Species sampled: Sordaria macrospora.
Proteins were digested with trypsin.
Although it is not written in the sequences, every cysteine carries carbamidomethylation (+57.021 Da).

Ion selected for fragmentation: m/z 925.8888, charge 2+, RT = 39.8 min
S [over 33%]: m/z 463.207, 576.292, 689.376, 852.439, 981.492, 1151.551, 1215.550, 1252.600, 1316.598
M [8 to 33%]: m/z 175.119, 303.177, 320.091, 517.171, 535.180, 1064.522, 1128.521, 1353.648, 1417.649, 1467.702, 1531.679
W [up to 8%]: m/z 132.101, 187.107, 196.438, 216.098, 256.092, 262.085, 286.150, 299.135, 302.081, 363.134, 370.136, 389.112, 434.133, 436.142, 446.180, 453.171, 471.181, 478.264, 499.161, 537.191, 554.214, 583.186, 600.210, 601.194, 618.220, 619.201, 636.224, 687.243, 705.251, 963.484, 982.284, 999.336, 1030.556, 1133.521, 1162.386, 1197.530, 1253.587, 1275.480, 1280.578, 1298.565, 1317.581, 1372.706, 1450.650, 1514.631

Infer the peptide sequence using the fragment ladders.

The uncharged mass of the precursor at m/z 925.8888 (2+) is 1849.763 Da.

y series (read from the C-terminus; start 19.018, water plus a proton):
y1 175.119: +156.101 = R
y2 303.177: +128.058 = Q
y3 463.207: +160.030 = C(+57.02)
y4 576.292: +113.085 = L/I
y5 689.376: +113.084 = L/I
y6 852.439: +163.063 = Y
y7 981.492: +129.053 = E
y8 1128.521: +147.029 = M(+15.99)
y9 1215.550: +87.029 = S
y10 1316.598: +101.048 = T
y11 1417.649: +101.051 = T
y12 1531.679: +114.030 = N
Mass difference, last y ion to MH+: 319.09 = residues left unassigned

b ions read from the N-terminal end; the starting point is a proton (1.007):
b? 320.091: +319.084 = residues left unassigned
b? 434.133: +114.042 = N
b? 535.180: +101.047 = T
b? 636.224: +101.044 = T
b? 999.336: +363.112 = residues left unassigned
b? 1275.480: +276.144 = maybe L/I + Y; order not shown

Sequence with mass gaps: (319.084 Da)NTTSM[+15.9949]EYLLCQR. L = Leu or Ile.

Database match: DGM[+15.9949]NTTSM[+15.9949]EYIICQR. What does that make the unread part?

The gap of 319.084 is DGM[+15.9949], calculated 319.084.
The whole peptide comes to 1849.764 Da, against 1849.763 measured.

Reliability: 99%
Peaks accounted for: 175.119 = y1, 303.177 = y2, 463.207 = y3, 576.292 = y4, 689.376 = y5, 852.439 = y6, 981.492 = y7, 1128.521 = y8, 1215.550 = y9, 1316.598 = y10, 1417.649 = y11, 1531.679 = y12, 320.091 = b3, 434.133 = b4, 535.180 = b5, 636.224 = b6, 999.336 = b9, 1275.480 = b11, 286.150 = y2-17, 446.180 = y3-17, 1064.522 = y8-64, 1151.551 = y9-64, 1197.530 = y9-18, 1252.600 = y10-64, 1353.648 = y11-64, 256.092 = b3-64, 302.081 = b3-18, 370.136 = b4-64, 471.181 = b5-64, 517.171 = b5-18, 618.220 = b6-18, 619.201 = b6-17, 705.251 = b7-18, 216.098 = internal NT, 262.085 = internal M[+15.9949]N, 363.134 = internal M[+15.9949]NT